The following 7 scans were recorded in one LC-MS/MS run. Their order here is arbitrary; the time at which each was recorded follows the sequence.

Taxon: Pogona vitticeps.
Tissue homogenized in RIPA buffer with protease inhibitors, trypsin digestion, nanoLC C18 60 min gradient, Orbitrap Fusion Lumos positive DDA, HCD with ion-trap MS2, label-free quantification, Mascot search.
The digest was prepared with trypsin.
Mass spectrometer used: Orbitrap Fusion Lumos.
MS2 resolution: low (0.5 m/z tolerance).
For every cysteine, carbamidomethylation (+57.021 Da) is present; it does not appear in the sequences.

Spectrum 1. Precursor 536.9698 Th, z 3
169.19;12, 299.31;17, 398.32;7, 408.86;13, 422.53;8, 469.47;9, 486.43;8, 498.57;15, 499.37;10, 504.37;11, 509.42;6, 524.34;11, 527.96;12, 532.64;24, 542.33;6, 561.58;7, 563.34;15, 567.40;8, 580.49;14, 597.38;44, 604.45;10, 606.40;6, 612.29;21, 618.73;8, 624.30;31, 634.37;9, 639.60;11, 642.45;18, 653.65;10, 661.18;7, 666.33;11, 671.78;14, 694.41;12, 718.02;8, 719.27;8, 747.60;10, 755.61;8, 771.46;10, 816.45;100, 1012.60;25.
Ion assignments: y5 = 604.45, y6 +D = 719.27, y7 +P = 816.45, y7 2+ = 408.86, y9 +PV = 1012.60, y11 2+ +AQ = 606.40, y14 2+ +GLQ = 755.61, y14 3+ = 504.37, b4 = 398.32, b6 +AQ = 597.38, b6 2+ = 299.31, b7 +P = 694.41, y13-H2O 2+ = 718.02
Rank 1: VGLQAQPVPDETVKK
Est. probability: 99%
Other candidates: n/a
Recorded at 39.9 min

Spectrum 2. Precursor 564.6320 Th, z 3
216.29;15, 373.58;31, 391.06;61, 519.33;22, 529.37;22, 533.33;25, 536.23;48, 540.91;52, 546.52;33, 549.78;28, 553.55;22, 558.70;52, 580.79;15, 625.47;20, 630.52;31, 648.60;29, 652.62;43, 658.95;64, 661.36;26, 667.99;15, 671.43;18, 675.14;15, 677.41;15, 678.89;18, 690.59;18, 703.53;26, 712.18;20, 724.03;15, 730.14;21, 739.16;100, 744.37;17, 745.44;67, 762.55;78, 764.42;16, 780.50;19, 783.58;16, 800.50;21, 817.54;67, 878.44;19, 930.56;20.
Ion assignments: y6 = 703.53, y7 +N = 817.54, y8 +I = 930.56, y13 2+ = 739.16, b2 +SK = 216.29, b6 = 661.36, b7 +T = 762.55, b13 2+ = 724.03, y7-NH3 = 800.50, y13-H2O 2+ = 730.14, b7-H2O = 744.37, b14-H2O 2+ = 764.42, precursor-H2O 3+ = 558.70
Rank 1: SKSENDTINTEKVVK
Est. probability: 99%
Other candidates: n/a
Recorded at 33.2 min

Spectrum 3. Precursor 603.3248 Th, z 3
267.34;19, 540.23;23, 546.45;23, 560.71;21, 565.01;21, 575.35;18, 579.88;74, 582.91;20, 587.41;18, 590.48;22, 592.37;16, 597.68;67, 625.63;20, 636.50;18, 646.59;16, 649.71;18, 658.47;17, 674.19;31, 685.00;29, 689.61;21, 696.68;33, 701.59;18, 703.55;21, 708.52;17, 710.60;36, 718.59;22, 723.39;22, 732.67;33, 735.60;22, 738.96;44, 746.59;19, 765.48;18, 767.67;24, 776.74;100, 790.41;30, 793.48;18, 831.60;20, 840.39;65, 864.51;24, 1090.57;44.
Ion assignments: y7 = 793.48, y8 +A = 864.51, y10 +PE = 1090.57, y14 2+ = 776.74, y15 2+ +K = 840.39, b5 = 590.48, b6 +K = 718.59, b13 2+ = 710.60, y12-H2O 2+ = 658.47, b13-H2O 2+ or b6-NH3 = 701.59, b15 2+ or y15-H2O 2+ = 831.60, precursor-H2O 3+ = 597.68
Rank 1: KKFADKPEAGAEFIEK
Est. probability: 99%
Other candidates: n/a
Recorded at 39.4 min

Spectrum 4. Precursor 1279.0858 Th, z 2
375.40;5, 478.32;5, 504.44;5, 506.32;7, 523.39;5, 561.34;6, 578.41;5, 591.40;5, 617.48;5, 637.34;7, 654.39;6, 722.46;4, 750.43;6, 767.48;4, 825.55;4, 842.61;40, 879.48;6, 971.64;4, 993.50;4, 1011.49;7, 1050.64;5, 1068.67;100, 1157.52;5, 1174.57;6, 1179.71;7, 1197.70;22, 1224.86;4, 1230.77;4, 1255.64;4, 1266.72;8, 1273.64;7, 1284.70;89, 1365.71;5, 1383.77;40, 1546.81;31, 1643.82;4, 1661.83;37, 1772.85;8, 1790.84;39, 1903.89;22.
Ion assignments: y3 +TVR = 375.40, y4 +E = 504.44, y5 +L = 617.48, y7 +PQ = 842.61, y8 +E = 971.64, y9 +P = 1068.67, y10 +E = 1197.70, y11 +S = 1284.70, y12 +V = 1383.77, y13 +Y = 1546.81, y14 +D = 1661.83, y15 +E = 1790.84, y16 +L = 1903.89, b5 = 523.39, b6 +M = 654.39, b7 +L = 767.48, b9 +ED = 1011.49, b10 +Y = 1174.57, b11 +V = 1273.64, y7-NH3 = 825.55, y9-H2O = 1050.64, y10-H2O = 1179.71, y11-H2O = 1266.72, y12-H2O = 1365.71, y14-H2O = 1643.82, y15-H2O = 1772.85, b5-NH3 = 506.32, b6-NH3 = 637.34, b7-NH3 = 750.43, b8-NH3 = 879.48, b9-H2O = 993.50, b10-NH3 = 1157.52, b11-H2O = 1255.64
Rank 1: MYGGNMLEDYVSEPEPQLETVR
Est. probability: 99%
Other candidates: n/a
Recorded at 63.2 min

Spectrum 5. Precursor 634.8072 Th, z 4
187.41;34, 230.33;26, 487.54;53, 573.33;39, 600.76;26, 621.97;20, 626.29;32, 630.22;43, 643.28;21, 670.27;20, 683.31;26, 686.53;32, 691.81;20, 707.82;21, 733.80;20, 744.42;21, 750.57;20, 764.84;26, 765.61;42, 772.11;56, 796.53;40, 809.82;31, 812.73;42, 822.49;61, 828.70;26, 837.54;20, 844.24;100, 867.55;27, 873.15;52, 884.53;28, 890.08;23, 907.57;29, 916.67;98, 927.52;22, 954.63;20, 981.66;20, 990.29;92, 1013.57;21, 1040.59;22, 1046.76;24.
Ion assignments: y5 = 487.54, y6 +L = 600.76, y8 +FH = 884.53, y9 +E = 1013.57, y11 2+ +TH = 626.29, y14 2+ +DYN = 822.49, y15 2+ +T = 873.15, y16 2+ +S = 916.67, y17 2+ +F = 990.29, y18 2+ +L = 1046.76, y21 3+ +QNT = 812.73, b2 +TQ = 230.33, y16-H2O 2+ = 907.57, b20 3+ or y13 2+ = 764.84
Rank 1: TQNTLFSTDYNTHEFHLPSGVK
Est. probability: 99%
Other candidates: n/a
Recorded at 56.3 min

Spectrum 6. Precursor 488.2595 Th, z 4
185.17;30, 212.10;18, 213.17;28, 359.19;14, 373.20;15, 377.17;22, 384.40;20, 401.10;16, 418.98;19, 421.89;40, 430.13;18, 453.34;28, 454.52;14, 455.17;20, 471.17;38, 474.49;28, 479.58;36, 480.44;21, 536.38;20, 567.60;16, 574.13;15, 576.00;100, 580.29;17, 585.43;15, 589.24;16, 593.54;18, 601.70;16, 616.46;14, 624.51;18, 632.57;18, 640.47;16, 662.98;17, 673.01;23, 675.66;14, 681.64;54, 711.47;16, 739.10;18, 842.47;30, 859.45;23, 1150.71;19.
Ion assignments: y4 = 536.38, y9 = 1150.71, y9 2+ = 576.00, y9 3+ = 384.40, y11 2+ +PN = 681.64, y12 2+ +D = 739.10, b2 +VI = 213.17, b3 +C = 373.20, b5 +TD = 589.24, a2 = 185.17
Rank 1: VICTDPNPNFKKFLEK
Est. probability: 99%
Other candidates: n/a
Recorded at 51.2 min

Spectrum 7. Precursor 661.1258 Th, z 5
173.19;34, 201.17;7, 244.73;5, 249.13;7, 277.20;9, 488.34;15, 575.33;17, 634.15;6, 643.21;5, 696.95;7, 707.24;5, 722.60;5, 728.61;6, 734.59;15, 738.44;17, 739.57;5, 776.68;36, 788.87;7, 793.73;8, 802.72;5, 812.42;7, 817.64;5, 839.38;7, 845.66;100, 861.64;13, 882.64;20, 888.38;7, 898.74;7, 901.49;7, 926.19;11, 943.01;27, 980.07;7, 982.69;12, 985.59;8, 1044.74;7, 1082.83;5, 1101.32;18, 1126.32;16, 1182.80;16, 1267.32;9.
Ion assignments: y4 = 488.34, y4 2+ = 244.73, y5 +S = 575.33, y6 +Y = 738.44, y7 +Y = 901.49, y14 2+ = 861.64, y15 2+ +E = 926.19, y16 2+ +L = 982.69, y18 2+ +SI = 1082.83, y19 2+ +S = 1126.32, y22 2+ +PGK = 1267.32, y23 3+ +E = 888.38, y25 3+ +EY = 985.59, b2 +SI = 201.17, b19 2+ = 1101.32, b19 3+ = 734.59, a2 = 173.19, y6 isotope = 739.57
Rank 1: SIFEYEPGKSSILEHERPTSLYYSPTDR
Est. probability: 99%
Other candidates: n/a
Recorded at 55.1 min